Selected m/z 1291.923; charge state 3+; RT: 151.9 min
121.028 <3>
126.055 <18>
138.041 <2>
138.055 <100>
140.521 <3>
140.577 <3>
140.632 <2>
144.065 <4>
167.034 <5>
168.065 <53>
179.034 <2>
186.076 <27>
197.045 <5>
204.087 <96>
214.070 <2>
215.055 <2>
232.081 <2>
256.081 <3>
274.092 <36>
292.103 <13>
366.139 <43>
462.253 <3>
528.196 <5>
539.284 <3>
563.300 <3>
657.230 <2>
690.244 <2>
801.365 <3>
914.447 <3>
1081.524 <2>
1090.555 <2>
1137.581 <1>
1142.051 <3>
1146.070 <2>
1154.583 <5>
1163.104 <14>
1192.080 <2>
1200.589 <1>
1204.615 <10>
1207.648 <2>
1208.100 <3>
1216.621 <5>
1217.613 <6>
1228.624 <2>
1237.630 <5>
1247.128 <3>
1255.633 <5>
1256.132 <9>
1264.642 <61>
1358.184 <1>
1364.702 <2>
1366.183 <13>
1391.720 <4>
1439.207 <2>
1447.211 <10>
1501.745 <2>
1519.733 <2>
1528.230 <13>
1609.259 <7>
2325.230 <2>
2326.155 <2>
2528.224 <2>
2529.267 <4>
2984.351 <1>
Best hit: DLQSLEDILHQVEN[+1548.5448]KTSEVK [fairly confident, 90%]
PTMs: an N-glycan of composition HexNAc3Hex4NeuAc1 on N14; Intensity explained: 79%; Cleavages seen: 5 of 19; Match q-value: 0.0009; Source protein: Fibrinogen gamma chain (FGG, P02679); Position in protein: 65-84; Species: Homo sapiens; Observed mass: 3872.747 Da; Order not shown by the fragments: D1-D7, L9-V12, E13-K15, S17-K20
Identified fragments: [(138.055, "oxonium HexNAc fragment"), (144.065, "oxonium HexNAc fragment"), (168.065, "oxonium HexNAc-2H2O"), (186.076, "oxonium HexNAc-H2O"), (204.087, "oxonium HexNAc"), (274.092, "oxonium NeuAc-H2O"), (292.103, "oxonium NeuAc"), (366.139, "oxonium HexHexNAc"), (462.253, "y4"), (528.196, "oxonium Hex2HexNAc"), (539.284, "b5-18"), (563.300, "y5"), (657.230, "oxonium HexHexNAcNeuAc"), (801.365, "b7"), (914.447, "b8"), (1081.524, "b19-17^2"), (1163.104, "Y0^2"), (1264.642, "Y1^2"), (1366.183, "Y2^2"), (1391.720, "b12"), (1447.211, "Y3^2"), (1528.230, "Y4^2"), (1609.259, "Y5^2"), (2325.230, "Y0")]

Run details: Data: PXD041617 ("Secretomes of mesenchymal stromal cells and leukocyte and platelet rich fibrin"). Source organism: Homo sapiens. Digestion: trypsin. These are HCD spectra acquired on LTQ Orbitrap Elite.